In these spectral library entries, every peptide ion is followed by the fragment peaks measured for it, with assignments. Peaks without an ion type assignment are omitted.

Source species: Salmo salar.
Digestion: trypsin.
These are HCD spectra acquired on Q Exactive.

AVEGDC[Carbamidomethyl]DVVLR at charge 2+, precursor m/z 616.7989
[102.055 0.07] = imm. E; [133.043 0.08] = imm. C(cam); [143.118 1.00] = a2; [158.093 0.02] = y1-NH3; [169.061 0.04] = EG-H2O internal;
[171.113 0.39] = b2; [175.119 0.25] = y1; [187.071 0.02] = EG internal; [201.124 0.04] = VE-CO internal; [229.118 0.04] = VE internal;
[271.176 0.02] = y2-NH3; [276.065 0.02] = DC[Carbamidomethyl] internal; [288.203 0.18] = y2; [300.158 0.03] = b3; [387.272 0.20] = y3;
[391.092 0.02] = DC[Carbamidomethyl]D internal; [486.339 0.19] = y4; [601.366 0.12] = y5; [761.398 0.16] = y6; [876.417 0.06] = y7;
[933.447 0.30] = y8; [1044.472 0.04] = y9-H2O; [1062.487 0.21] = y9
Probability correct: 0.99

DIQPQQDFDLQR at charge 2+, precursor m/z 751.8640
[101.071 0.45] = imm. Q; [112.088 0.02] = imm. R-NH3; [120.081 0.03] = imm. F; [175.119 0.15] = y1; [198.123 0.06] = QP-CO internal;
[201.123 1.00] = a2; [226.118 0.18] = QP internal; [229.118 0.31] = b2; [257.124 0.02] = QQ internal; [303.178 0.08] = y2;
[354.176 0.05] = QPQ internal; [357.176 0.06] = b3; [416.260 0.20] = y3; [469.204 0.04] = PQQD internal; [516.250 0.09] = y8-H2O^2;
[531.288 0.09] = y4; [565.265 0.08] = b5-NH3; [573.779 0.18] = y9^2; [628.804 0.16] = y10-H2O^2; [678.357 0.20] = y5;
[793.384 0.14] = y6; [903.428 0.03] = y7-H2O; [904.409 0.07] = y7-NH3; [921.438 0.17] = y7; [1032.471 0.07] = y8-NH3;
[1146.553 0.56] = y9
Probability correct: 0.99